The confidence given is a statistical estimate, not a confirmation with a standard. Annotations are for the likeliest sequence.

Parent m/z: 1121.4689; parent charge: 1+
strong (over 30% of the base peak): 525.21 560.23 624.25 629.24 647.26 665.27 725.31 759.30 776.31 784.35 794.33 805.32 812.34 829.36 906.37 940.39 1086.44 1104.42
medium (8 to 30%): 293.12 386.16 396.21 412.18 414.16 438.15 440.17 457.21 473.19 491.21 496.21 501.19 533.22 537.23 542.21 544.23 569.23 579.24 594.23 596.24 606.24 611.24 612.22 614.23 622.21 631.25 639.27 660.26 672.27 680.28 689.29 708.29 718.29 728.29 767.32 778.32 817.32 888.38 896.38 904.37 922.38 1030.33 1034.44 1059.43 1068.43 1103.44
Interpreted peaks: 457.21 (y3) | 473.19 (b5-H2O) | 491.21 (b5) | 544.23 (y4) | 560.23 (b6-H2O) | 614.23 (y5-NH3) | 631.25 (y5) | 647.26 (b7-H2O) | 665.27 (b7) | 718.29 (y6) | 794.33 (b8-H2O) | 805.32 (y7) | 812.34 (b8) | 888.38 (y8-H2O) | 906.37 (y8) | 922.38 (b9-H2O) | 940.39 (b9) | 1034.44 (y9) | 1103.44 (p-H2O) | 1104.42 (p-NH3)
Top candidate: SQTSSSSFQY
Match probability: 99%
Other possibilities: nothing close
Modified residues: none
Theoretical neutral mass: 1120.4673 Da
Precursor error: -5.0 ppm
Intensity explained: 43%
Cleavages seen: 9 of 9
Protein match: Fibrinogen beta chain (FGB, P02675)
Residues: 138-147
Order taken from the database: none

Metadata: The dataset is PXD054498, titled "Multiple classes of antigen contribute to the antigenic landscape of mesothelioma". Taxonomy: Homo sapiens. Experimental condition: material: pleural effusion cells; clinical group: epithelioid malignant pleural mesothelioma; extract: HLA class I peptides (W6/32 immunoprecipitation). No enzymatic digestion preceded the measurement of these peptides. The experiment used Bruker Daltonics timsTOF series as its mass spectrometer.